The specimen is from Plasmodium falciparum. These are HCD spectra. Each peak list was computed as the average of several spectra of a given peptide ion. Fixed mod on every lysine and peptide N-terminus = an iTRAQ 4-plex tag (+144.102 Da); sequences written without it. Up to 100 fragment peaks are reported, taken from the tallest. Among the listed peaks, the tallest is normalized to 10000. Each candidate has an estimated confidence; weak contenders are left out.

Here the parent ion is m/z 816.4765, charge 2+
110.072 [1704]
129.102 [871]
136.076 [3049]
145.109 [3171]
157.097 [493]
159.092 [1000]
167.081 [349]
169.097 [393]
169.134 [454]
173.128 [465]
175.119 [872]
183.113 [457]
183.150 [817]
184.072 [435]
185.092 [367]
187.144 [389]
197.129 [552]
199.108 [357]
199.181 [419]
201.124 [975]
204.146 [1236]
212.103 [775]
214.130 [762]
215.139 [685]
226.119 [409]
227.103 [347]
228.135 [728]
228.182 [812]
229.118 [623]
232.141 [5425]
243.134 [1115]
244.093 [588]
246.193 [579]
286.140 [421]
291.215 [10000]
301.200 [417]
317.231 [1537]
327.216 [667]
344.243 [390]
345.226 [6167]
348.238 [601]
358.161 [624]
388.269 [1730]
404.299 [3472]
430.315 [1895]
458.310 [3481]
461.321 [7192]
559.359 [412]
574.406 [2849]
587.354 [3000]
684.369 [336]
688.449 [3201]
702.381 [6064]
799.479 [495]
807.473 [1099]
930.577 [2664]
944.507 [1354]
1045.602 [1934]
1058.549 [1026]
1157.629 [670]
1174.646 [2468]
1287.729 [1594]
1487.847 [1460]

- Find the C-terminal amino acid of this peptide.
  Lysine, i.e. K.

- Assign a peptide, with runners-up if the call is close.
  SIIEDLENLGLK (confidence 0.99)

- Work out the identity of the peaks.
  y1 (291.215), y2 (404.299), y3 (461.321), y4 (574.406), y5 (688.449), y7 (930.577), y8 (1045.602), y9 (1174.646), y10 (1287.729), b1 (232.141), b2 (345.226), b3 (458.310), b4 (587.354), b5 (702.381), b7 (944.507), b8 (1058.549), y6-H2O (799.479), y9-NH3 (1157.629), b2-H2O (327.216), b5-H2O (684.369), a1 (204.146), a2 (317.231), a3 (430.315), a4 (559.359), prec-H2O^2 (807.473), internal DL-CO (201.124), internal IE-CO (215.139), internal NL (228.135), internal DL (229.118), internal IE (243.134), internal EN (244.093), internal IED (358.161), tag ion (145.109)